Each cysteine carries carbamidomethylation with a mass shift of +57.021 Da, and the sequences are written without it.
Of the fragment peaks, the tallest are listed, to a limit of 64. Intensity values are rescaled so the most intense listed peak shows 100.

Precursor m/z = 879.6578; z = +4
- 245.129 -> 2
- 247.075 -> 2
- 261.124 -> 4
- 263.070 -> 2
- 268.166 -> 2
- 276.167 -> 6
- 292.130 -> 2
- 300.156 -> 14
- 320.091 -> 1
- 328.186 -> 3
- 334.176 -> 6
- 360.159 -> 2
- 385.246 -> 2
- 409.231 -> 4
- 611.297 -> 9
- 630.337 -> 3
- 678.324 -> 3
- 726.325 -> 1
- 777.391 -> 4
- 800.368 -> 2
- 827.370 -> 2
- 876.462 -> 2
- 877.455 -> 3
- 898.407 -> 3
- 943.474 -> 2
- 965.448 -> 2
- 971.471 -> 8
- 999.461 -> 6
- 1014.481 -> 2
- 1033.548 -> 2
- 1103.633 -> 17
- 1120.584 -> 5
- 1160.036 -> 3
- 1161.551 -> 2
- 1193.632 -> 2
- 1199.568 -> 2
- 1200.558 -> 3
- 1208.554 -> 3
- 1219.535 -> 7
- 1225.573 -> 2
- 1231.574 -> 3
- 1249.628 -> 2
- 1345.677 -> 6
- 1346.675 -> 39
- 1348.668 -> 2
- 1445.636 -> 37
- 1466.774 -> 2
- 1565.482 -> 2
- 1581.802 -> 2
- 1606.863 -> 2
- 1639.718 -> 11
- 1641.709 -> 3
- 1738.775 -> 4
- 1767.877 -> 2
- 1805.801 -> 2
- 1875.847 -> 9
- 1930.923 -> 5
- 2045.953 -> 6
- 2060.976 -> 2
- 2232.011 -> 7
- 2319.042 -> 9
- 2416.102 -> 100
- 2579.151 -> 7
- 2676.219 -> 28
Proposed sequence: AYVLDMFPYPSGEGLHVGHPEGYTATDIYCR - almost certain, 99%
Modified residues: only the fixed ones | Calculated mass: 3514.5962 Da | Error: +1.7 ppm | Backbone bonds with an ion: 17 of 30 | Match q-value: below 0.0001 | From protein: Leucine--tRNA ligase (leuS, A0AAE6M7K1) | Position in protein: 44-74
Fragment annotation:
- 245.129 -> 2 internal FP
- 247.075 -> 2 internal DM
- 261.124 -> 4 internal PY
- 263.070 -> 2 unknown
- 268.166 -> 2 unknown
- 276.167 -> 6 unknown
- 292.130 -> 2 unknown
- 300.156 -> 14 internal EGL
- 320.091 -> 1 unknown
- 328.186 -> 3 internal VLD
- 334.176 -> 6 b3
- 360.159 -> 2 internal LDM
- 385.246 -> 2 unknown
- 409.231 -> 4 unknown
- 611.297 -> 9 y4
- 630.337 -> 3 unknown
- 678.324 -> 3 unknown
- 726.325 -> 1 y5
- 777.391 -> 4 unknown
- 800.368 -> 2 unknown
- 827.370 -> 2 y6
- 876.462 -> 2 unknown
- 877.455 -> 3 unknown
- 898.407 -> 3 y7
- 943.474 -> 2 unknown
- 965.448 -> 2 unknown
- 971.471 -> 8 unknown
- 999.461 -> 6 y8
- 1014.481 -> 2 y18-H2O++
- 1033.548 -> 2 unknown
- 1103.633 -> 17 unknown
- 1120.584 -> 5 unknown
- 1160.036 -> 3 y21++
- 1161.551 -> 2 unknown
- 1193.632 -> 2 unknown
- 1199.568 -> 2 unknown
- 1200.558 -> 3 unknown
- 1208.554 -> 3 y22++
- 1219.535 -> 7 y10
- 1225.573 -> 2 unknown
- 1231.574 -> 3 unknown
- 1249.628 -> 2 unknown
- 1345.677 -> 6 unknown
- 1346.675 -> 39 unknown
- 1348.668 -> 2 unknown
- 1445.636 -> 37 y12
- 1466.774 -> 2 unknown
- 1565.482 -> 2 unknown
- 1581.802 -> 2 unknown
- 1606.863 -> 2 unknown
- 1639.718 -> 11 y14
- 1641.709 -> 3 unknown
- 1738.775 -> 4 y15
- 1767.877 -> 2 unknown
- 1805.801 -> 2 unknown
- 1875.847 -> 9 y16
- 1930.923 -> 5 unknown
- 2045.953 -> 6 y18
- 2060.976 -> 2 unknown
- 2232.011 -> 7 y20
- 2319.042 -> 9 y21
- 2416.102 -> 100 y22
- 2579.151 -> 7 y23
- 2676.219 -> 28 y24

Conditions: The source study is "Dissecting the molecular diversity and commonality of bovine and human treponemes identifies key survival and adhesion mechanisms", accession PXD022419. Recorded for this sample: organism: Treponema phagedenis; material: cell pellet. Digestion: trypsin. Source instrument: Q Exactive.